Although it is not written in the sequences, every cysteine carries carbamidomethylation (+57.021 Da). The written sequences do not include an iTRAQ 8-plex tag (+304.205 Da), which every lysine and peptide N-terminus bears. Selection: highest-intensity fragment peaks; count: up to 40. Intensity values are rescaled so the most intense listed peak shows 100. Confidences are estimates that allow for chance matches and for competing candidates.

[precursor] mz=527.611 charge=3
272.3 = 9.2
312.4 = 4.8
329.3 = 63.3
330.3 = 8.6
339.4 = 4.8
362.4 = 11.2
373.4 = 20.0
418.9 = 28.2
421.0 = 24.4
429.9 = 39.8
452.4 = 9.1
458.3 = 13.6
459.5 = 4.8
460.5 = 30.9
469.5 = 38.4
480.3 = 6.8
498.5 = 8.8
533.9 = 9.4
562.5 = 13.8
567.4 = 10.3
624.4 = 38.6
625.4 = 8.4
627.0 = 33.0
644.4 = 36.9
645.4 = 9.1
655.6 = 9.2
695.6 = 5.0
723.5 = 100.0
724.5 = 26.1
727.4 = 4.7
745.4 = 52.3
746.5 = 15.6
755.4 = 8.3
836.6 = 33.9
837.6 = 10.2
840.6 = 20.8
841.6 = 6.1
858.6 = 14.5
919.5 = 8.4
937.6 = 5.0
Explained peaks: 272.3 is y2 +PR, 329.3 is y3 +G, 458.3 is y4 +E, 644.4 is y6 +EG, 745.4 is y7 +T, 373.4 is y7++, 858.6 is y8 +L, 429.9 is y8++, 452.4 is b1 +F, 567.4 is b2 +D, 624.4 is b3 +G, 723.5 is b4 +V, 362.4 is b4++, 836.6 is b5 +L, 418.9 is b5++, 937.6 is b6 +T, 469.5 is b6++, 533.9 is b7++ +E, 562.5 is b8++ +G, 627.0 is b9++ +E, 655.6 is b10++ +G, 312.4 is y3-NH3, 727.4 is y7-H2O, 840.6 is y8-H2O, 421.0 is y8-H2O++, 460.5 is b6-H2O++, 459.5 is y4 iso1, 625.4 is b3 iso1, 645.4 is y6 iso1, 724.5 is b4 iso1, 746.5 is y7 iso1, 837.6 is b5 iso1
Ranked matches:
- FDGVLTEGEGPR - 0.99
Modifications: only the fixed ones
Monoisotopic mass: 1579.8149 Da
Intensity explained: 93%
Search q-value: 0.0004
Source protein: ERO1-like protein alpha (Ero1a, Q8R4A1)
Protein positions: 284-295
Precursor neutral mass: 1579.811 Da
Order not shown by the fragments: P11-R12

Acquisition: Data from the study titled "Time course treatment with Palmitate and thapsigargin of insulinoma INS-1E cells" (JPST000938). Taxon: Rattus rattus. Experimental condition: material: INS-1E insulinoma cells; strain: INS-1E. Cleaved with trypsin. Spectra were acquired by CID fragmentation; the instrument was LTQ Orbitrap Velos. Expect fragment mass errors of up to 0.5 m/z.